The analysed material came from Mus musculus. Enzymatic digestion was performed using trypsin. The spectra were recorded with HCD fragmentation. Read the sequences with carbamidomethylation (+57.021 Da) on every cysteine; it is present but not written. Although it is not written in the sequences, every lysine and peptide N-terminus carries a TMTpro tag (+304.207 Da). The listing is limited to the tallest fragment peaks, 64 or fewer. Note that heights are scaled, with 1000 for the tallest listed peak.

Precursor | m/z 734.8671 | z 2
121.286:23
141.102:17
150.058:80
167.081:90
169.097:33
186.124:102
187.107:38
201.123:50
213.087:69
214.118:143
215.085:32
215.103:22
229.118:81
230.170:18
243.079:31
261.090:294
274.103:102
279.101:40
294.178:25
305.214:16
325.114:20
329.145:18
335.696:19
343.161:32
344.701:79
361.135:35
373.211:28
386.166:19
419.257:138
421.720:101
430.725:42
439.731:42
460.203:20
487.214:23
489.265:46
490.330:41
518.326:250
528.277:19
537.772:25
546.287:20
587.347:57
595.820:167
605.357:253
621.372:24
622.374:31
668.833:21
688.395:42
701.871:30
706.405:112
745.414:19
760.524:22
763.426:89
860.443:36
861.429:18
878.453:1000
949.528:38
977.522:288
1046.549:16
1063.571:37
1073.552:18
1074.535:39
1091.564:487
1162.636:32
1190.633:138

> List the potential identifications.
NVSTGDVNVEM
Chance of being right: 0.99
Other contenders: none

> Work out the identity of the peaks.
150.058 y1, 279.101 y2, 419.257 b1, 518.326 b2, 605.357 b3, 706.405 b4, 763.426 b5, 878.453 b6, 977.522 b7, 1091.564 b8, 1190.633 b9, 261.090 y2-H2O, 587.347 b3-H2O, 688.395 b4-H2O, 745.414 b5-H2O, 860.443 b6-H2O, 861.429 b6-NH3, 1073.552 b8-H2O, 1074.535 b8-NH3, 490.330 a2, 949.528 a7, 1063.571 a8, 1162.636 a9, 169.097 int. VS-H2O, 186.124 int. VN-CO, 187.107 int. VS, 201.123 int. VE-CO, 214.118 int. VN, 215.103 int. DV, 229.118 int. VE, 274.103 int. TGD, 329.145 int. DVN, 343.161 int. NVE, 361.135 int. STGD, 386.166 int. GDVN, 305.214 cleaved tag

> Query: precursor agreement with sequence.
The calculated m/z comes out at 734.8673, for an error of -0.2 ppm.

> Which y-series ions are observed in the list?
y1 and y2.